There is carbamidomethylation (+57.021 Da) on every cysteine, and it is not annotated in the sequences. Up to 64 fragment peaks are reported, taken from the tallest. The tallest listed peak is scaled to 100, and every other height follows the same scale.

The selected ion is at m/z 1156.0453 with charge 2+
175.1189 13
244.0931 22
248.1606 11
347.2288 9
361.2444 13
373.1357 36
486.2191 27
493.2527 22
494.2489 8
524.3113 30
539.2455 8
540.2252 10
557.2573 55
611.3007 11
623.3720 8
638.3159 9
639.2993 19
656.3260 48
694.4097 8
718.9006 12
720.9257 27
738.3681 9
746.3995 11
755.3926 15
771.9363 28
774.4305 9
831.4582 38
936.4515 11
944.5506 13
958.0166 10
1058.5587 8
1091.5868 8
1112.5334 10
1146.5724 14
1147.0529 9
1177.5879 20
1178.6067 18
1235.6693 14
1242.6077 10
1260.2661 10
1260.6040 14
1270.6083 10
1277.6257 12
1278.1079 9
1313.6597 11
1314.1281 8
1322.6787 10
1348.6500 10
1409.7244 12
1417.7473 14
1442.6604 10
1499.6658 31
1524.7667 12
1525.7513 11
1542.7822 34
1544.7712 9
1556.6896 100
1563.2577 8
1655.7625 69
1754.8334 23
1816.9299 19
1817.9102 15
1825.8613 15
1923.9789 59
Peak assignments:
b2: 244.0931
y2: 248.1606
y3: 361.2444
b3: 373.1357
b4: 486.2191
y4: 524.3113
b5-18: 539.2455
b5-17: 540.2252
b5: 557.2573
y5: 623.3720
b6-18: 638.3159
b6-17: 639.2993
b6: 656.3260
y6: 694.4097
b7-17: 738.3681
b7: 755.3926
y9: 1112.5334
y11: 1270.6083
y13: 1442.6604
y14: 1499.6658
y15: 1556.6896
y16: 1655.7625
y17: 1754.8334
y18: 1825.8613
Proposed peptide: NEELAVVGGGDSACEEAVYLTK
Posterior probability: 99%
Molecular formula: C97H155N25O38S
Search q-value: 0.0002
Order not shown by the fragments: N1-E2, G10-D11, S12-A13, C14-E16, T21-K22

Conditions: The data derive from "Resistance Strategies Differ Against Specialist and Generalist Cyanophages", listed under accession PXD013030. Experimental condition: organism: Synechococcus; treatment: cyanophage infection. Protein digestion was performed with trypsin. MS/MS on Q Exactive, fragmentation by HCD.